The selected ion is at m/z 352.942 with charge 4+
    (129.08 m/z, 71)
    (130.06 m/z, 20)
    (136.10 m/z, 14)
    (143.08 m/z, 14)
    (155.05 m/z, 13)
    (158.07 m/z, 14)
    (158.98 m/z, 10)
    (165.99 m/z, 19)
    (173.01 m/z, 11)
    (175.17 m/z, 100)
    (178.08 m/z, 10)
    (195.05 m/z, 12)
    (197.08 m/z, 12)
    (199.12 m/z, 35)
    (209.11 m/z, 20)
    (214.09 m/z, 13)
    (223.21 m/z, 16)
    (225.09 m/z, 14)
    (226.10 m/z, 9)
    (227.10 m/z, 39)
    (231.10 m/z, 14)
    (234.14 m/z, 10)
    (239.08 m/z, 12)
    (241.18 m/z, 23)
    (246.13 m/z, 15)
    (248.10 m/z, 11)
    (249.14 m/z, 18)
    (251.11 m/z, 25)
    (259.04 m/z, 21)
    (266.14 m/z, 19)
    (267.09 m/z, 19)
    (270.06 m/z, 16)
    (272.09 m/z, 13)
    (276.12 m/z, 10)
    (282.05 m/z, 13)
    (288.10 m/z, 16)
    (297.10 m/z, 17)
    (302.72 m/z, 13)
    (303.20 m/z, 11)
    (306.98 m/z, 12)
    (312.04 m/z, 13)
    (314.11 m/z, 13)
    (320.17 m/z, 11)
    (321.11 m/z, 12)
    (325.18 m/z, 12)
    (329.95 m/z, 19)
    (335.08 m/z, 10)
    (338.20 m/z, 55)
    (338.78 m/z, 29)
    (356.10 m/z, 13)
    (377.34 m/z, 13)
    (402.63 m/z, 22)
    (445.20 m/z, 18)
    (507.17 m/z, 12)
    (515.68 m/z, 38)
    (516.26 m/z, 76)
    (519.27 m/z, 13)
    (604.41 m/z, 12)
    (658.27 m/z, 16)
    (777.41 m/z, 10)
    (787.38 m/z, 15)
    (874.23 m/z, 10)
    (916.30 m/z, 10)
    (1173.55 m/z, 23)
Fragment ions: 158.07: y1-NH3, 175.17: y1, 223.21: a2, 251.11: b2, 312.04: y8³⁺, 338.20: y6²⁺, 402.63: y7²⁺, 445.20: y3-NH3, 516.26: y9²⁺, 604.41: y5, 787.38: b7-H2O or y7-NH3
Top candidate: LHKPEEAAAMRR
Reliability: very high, 99%
Competing matches: none
Modifications: none
Molecular formula: C59H101N21O17S
Matched intensity: 29%
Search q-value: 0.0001
Organism: Escherichia coli
Residues whose order the peaks leave open: L1-H2, A8-R11

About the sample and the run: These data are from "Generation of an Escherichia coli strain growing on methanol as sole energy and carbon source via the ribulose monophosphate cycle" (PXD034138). In terms of species, the sample is from Escherichia coli. Digest: trypsin. Run on Orbitrap Fusion Lumos. Fragment tolerance: 0.5 m/z.